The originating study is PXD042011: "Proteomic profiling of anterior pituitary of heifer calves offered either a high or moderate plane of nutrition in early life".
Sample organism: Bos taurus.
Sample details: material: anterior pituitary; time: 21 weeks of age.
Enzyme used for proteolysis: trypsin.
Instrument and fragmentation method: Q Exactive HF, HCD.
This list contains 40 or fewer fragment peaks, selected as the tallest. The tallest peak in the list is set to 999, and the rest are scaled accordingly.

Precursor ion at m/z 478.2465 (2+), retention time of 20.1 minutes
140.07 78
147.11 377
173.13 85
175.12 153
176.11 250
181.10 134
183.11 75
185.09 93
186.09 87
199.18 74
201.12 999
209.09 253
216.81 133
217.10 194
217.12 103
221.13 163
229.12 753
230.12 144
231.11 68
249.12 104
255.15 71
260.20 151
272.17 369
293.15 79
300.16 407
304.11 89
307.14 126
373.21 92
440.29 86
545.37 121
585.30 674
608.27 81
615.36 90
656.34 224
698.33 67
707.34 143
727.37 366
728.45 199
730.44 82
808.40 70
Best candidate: DLAAPSEPR
How sure: 0.99
Modified residues: none; Elemental formula: C40H66N12O15; Monoisotopic mass: 954.4771 Da; Matched intensity: 53%; Backbone bonds with an ion: 5 of 8; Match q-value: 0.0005; Taxon: Bos taurus; Order taken from the database: D1-L2, P5-E7
Interpreted peaks:
201.12 → a2
229.12 → b2
585.30 → y5
300.16 → b3
272.17 → y2
727.37 → y7
656.34 → y6
175.12 → y1
185.09 → PS internal
293.15 → y5 2+
255.15 → y2-NH3